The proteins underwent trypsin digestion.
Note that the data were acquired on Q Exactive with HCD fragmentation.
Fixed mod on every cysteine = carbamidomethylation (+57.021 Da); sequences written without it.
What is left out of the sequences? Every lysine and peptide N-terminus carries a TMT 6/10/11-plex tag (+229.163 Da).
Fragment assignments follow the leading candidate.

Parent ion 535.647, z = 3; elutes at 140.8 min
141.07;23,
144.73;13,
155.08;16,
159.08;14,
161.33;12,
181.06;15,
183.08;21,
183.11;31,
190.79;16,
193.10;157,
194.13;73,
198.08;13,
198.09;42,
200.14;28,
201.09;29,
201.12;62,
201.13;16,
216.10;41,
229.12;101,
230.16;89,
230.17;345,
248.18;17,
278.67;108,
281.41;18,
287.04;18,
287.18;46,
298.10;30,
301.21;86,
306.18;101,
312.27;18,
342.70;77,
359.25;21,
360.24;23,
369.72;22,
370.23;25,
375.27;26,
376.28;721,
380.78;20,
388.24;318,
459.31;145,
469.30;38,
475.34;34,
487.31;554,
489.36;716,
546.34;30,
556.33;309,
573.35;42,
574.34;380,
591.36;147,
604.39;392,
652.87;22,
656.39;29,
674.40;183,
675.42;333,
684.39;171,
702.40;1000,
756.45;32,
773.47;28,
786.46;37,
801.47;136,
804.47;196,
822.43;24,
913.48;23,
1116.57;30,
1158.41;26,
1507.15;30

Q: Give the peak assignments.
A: y1 = 376.28 | y2 = 489.36 | y3 = 604.39 | y4 = 675.42 | y5 = 804.47 | y10^2 = 652.87 | b1 = 301.21 | b2 = 388.24 | b3 = 487.31 | b4 = 574.34 | b5 = 702.40 | b6 = 801.47 | b9 = 1116.57 | y1-NH3 = 359.25 | y5-H2O = 786.46 | b2-H2O = 370.23 | b3-H2O = 469.30 | b4-H2O = 556.33 | b5-H2O = 684.39 | b7-NH3 = 913.48 | a2 = 360.24 | a3 = 459.31 | a4 = 546.34 | a5 = 674.40 | a6 = 773.47 | int EA-H2O = 183.08 | int SQ-H2O = 198.09 | int EA = 201.09 | int VE-CO = 201.12 | int SQ = 216.10 | int VE = 229.12 | tag ion = 230.17

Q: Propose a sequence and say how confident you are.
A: ASVSQVEADLK, 99%

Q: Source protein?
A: Cytoskeleton-associated protein 4 (CKAP4, Q07065), residues 541 to 551.

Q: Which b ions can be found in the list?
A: b1, b2, b3, b4, b5, b6 and b9.

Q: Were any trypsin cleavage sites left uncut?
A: No.

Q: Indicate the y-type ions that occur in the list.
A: y1, y2, y3, y4, y5 and y10.